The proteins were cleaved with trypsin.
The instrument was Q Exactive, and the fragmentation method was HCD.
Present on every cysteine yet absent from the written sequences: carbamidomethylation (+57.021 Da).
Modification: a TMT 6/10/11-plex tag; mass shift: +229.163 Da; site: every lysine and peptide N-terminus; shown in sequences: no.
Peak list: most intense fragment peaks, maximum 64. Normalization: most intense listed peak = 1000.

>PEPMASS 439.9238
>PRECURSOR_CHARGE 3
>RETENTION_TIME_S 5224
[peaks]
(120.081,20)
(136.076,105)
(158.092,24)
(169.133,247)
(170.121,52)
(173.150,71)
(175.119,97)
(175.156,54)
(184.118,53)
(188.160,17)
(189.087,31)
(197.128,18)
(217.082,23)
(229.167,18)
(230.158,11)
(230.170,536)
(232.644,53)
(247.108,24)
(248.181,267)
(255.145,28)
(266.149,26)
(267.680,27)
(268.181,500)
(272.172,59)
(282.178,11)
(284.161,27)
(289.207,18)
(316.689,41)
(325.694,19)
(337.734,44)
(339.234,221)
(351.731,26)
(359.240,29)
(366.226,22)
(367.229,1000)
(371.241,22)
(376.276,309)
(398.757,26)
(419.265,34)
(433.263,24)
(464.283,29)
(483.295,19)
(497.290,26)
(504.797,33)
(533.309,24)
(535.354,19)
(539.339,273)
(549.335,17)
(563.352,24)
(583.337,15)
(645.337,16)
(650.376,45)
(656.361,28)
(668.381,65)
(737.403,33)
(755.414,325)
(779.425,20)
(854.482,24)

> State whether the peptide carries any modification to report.
None to report.

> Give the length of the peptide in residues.
Length: 7 residues.

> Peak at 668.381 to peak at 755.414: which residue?
The two peaks differ by 87.033; this matches serine (S), residue mass 87.032.

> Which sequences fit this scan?
HPVSEYK, probability 99%

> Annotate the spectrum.
136.076: imm(Y), 169.133: int. PV-CO, 184.118: b1^2, 189.087: int. SE-CO, 197.128: int. PV, 217.082: int. SE, 230.170: intact tag, 232.644: b2^2, 266.149: int. PVS-H2O, 282.178: b3^2, 284.161: int. PVS, 316.689: b4-H2O^2, 325.694: b4^2, 339.234: a1, 367.229: b1, 376.276: y1, 464.283: b2, 535.354: a3, 539.339: y2, 563.352: b3, 650.376: b4, 668.381: y3, 737.403: y4-H2O, 755.414: y4, 779.425: b5, 854.482: y5

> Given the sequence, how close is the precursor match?
m/z calculated: 439.9238. Resulting error: +0.1 ppm.

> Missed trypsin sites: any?
Count: 0.

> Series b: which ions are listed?
b1, b2, b3, b4 and b5.